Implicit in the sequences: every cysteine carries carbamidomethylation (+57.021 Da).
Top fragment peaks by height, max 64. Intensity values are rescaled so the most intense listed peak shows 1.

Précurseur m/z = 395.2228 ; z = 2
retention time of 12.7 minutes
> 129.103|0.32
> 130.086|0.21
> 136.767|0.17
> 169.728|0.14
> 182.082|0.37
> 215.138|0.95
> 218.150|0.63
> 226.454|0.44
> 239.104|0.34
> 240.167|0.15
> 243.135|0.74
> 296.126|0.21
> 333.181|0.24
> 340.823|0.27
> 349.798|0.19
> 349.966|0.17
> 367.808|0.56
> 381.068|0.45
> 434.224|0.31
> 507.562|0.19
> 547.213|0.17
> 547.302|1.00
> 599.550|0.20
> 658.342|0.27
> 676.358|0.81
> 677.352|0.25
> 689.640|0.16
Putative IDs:
1. IELTDAK (99%)
Mods: none | Chemical formula: C34H60N8O13 | Monoisotopic mass: 788.4280 Da | Intensity explained: 55% | Bond coverage: 5 of 6 | Precursor neutral mass: 788.431 Da | Residues the ladder does not order: A6-K7
Peaks accounted for: y(2) 218.150 | y(3) 333.181 | y(4) 434.224 | y(5) 547.302 | y(6) 676.358 | b(2) 243.135 | y(1)-H2O 129.103 | y(1)-NH3 130.086 | y(6)-H2O 658.342 | a(2) 215.138

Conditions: Digestion protease: trypsin. The instrument was orbitrap, and the fragmentation method was HCD.